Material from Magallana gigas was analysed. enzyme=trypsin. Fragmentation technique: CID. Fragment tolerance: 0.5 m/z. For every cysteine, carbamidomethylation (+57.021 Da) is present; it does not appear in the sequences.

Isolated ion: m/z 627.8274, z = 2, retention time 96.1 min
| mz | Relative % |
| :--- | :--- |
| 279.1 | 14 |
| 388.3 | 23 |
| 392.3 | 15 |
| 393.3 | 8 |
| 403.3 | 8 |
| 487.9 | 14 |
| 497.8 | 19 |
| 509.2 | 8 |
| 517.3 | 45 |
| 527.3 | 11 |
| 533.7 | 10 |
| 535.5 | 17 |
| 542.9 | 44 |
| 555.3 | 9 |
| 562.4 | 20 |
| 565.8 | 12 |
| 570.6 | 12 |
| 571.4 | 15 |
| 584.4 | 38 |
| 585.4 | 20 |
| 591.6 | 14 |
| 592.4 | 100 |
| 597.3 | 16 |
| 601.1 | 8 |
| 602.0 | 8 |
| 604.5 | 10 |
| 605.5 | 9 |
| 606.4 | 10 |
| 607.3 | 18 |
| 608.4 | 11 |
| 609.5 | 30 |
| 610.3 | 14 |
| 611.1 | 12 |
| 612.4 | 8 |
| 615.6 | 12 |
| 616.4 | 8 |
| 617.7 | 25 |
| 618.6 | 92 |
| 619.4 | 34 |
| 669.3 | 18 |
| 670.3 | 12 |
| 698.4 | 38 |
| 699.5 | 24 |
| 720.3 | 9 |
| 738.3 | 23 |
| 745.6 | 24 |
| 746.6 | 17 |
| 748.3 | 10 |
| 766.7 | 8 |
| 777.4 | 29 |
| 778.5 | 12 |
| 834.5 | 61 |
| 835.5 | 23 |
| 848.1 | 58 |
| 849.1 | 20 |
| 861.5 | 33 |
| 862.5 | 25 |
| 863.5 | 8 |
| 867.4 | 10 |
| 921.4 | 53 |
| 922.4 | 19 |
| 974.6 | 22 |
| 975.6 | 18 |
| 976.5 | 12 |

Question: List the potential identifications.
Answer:
1) LGYSGFLENVR	99%

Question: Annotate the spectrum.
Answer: 388.3 = y3; 403.3 = b4-H2O; 517.3 = y4; 542.9 = y9++; 571.4 = y10++; 607.3 = b6-H2O; 618.6 = prec-H2O++; 720.3 = b7-H2O; 777.4 = y6; 778.5 = y6 iso1; 834.5 = y7; 835.5 = y7 iso1; 867.4 = b8; 921.4 = y8; 922.4 = y8 iso1